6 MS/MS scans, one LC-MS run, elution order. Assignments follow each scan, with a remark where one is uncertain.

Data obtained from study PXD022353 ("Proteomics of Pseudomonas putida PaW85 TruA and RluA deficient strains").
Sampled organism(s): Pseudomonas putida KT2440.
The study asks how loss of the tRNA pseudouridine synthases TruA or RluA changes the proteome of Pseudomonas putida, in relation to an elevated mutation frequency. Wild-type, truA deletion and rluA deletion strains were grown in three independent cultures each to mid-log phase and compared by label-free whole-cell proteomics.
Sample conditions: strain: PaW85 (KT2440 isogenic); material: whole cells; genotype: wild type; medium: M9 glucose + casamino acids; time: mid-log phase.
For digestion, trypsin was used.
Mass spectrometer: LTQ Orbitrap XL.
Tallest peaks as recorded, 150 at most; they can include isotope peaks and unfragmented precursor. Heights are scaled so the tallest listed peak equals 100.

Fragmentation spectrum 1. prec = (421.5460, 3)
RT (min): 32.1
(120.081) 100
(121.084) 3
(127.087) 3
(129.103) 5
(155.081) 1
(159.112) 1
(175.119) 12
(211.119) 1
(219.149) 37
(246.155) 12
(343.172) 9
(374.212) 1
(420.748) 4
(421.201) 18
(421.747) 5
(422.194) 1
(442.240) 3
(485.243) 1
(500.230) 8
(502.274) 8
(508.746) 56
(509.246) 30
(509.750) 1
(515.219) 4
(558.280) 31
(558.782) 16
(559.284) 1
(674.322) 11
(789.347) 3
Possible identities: no peptide assigned

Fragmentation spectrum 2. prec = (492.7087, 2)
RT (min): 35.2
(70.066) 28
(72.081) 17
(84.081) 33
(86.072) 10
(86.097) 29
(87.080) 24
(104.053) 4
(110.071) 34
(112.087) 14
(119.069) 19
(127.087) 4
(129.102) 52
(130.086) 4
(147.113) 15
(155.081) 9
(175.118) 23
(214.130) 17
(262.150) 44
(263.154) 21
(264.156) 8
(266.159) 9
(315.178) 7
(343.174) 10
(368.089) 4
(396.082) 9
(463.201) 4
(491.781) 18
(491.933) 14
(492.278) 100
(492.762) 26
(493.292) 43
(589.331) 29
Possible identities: unidentified

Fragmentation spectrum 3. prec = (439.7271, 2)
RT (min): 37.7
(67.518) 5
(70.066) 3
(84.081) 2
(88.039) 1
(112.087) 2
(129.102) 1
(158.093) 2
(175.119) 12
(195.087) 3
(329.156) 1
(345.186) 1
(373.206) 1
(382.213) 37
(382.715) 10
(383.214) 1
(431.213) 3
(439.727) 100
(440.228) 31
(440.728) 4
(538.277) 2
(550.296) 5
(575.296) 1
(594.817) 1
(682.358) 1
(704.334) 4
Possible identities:
  DGRFVER (prob. 60%)
Marked peaks: 88.039 = a1, 112.087 = immonium R-NH3, 158.093 = y1-NH3, 175.119 = y1, 329.156 = b3, 345.186 = y5-NH3++, 373.206 = y6-H2O++, 382.213 = y6++, 382.715 = y6++ M+1, 383.214 = y6++ M+2, 431.213 = p-NH3++, 439.727 = p++, 440.228 = p++ M+1, 440.728 = p++ M+2, 550.296 = y4, 575.296 = b5, 704.334 = b6

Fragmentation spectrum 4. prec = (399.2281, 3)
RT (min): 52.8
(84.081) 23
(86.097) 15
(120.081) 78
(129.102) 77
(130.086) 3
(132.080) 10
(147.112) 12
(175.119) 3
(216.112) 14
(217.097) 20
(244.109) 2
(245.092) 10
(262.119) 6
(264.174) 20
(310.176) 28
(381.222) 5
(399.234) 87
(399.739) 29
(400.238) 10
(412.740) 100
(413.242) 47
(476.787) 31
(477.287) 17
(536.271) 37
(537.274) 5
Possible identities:
  GWKPAEVRPR (prob. 80%)
Marked peaks: 84.081 = immonium K-NH3, 175.119 = y1, 216.112 = a2, 244.109 = b2, 264.174 = y4++, 412.740 = y7++, 413.242 = y7++ M+1, 476.787 = y8++, 477.287 = y8++ M+1

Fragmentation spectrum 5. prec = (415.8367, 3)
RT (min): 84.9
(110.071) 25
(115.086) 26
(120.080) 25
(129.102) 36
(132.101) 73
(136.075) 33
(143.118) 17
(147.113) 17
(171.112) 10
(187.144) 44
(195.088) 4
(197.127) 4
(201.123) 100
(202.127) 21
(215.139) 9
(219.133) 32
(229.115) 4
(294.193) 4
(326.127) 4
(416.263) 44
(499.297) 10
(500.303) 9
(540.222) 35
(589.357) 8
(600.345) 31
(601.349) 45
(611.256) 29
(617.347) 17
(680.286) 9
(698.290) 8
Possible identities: no reliable match

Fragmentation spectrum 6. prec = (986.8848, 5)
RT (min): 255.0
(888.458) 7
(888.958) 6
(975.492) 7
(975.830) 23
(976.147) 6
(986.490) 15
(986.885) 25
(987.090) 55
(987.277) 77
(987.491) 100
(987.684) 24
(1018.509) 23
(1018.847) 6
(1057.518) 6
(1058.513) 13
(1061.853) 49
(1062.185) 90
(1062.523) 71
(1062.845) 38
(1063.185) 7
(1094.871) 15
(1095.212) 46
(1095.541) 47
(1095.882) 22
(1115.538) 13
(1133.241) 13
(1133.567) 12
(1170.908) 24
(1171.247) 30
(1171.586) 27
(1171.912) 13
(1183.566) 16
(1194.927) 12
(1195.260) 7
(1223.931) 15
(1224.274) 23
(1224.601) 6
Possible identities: unidentified